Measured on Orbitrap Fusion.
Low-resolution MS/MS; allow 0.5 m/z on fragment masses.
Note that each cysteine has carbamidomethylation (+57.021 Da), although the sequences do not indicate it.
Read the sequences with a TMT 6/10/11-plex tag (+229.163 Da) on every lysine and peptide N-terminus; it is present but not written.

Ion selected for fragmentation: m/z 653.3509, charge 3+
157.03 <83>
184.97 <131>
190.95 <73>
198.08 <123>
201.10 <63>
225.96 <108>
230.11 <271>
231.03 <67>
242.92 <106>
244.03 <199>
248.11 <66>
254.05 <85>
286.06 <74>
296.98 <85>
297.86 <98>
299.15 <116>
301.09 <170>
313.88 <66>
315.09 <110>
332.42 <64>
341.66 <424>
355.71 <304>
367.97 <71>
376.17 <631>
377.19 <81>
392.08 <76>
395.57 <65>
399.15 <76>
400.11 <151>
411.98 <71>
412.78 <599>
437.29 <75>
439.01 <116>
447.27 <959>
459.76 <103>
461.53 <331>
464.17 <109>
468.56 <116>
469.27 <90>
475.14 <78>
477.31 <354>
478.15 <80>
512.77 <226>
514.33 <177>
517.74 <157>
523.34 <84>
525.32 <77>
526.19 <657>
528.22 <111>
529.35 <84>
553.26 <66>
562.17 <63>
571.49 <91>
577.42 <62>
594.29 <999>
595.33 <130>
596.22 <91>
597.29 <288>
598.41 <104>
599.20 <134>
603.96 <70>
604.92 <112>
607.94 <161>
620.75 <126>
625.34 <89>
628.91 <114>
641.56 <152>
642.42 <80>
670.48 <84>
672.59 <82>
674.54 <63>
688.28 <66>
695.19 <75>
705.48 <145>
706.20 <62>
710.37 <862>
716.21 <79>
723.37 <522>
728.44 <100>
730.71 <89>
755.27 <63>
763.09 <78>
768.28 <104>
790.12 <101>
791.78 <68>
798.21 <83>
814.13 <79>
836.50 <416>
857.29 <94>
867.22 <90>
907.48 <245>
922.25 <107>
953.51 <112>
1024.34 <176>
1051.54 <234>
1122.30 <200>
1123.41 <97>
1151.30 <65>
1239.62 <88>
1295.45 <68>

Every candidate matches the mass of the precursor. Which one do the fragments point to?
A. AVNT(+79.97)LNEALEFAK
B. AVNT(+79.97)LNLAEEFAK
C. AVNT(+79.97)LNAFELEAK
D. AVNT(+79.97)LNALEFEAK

Choose A, AVNT(+79.97)LNEALEFAK.

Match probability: 99%
Identified fragments:
m/z 297.86: y(3)²⁺
m/z 301.09: b(1)
m/z 376.17: y(1)
m/z 377.19: y(1) M+1
m/z 400.11: b(2)
m/z 412.78: b(6)-H3PO4²⁺
m/z 447.27: y(2)
m/z 461.53: b(6)²⁺
m/z 477.31: b(7)-H3PO4²⁺
m/z 512.77: b(8)-H3PO4²⁺
m/z 514.33: b(3)
m/z 526.19: b(7)²⁺
m/z 577.42: y(3)-NH3
m/z 594.29: y(3)
m/z 595.33: y(3) M+1
m/z 597.29: b(4)-H3PO4
m/z 598.41: b(4)-H3PO4 M+1
m/z 620.75: precursor-H3PO4³⁺
m/z 695.19: b(4)
m/z 710.37: b(5)-H3PO4
m/z 723.37: y(4)
m/z 791.78: b(12)²⁺
m/z 836.50: y(5)
m/z 907.48: y(6)
m/z 922.25: b(6)
m/z 953.51: b(7)-H3PO4
m/z 1051.54: b(7)
m/z 1122.30: b(8)
m/z 1123.41: b(8) M+1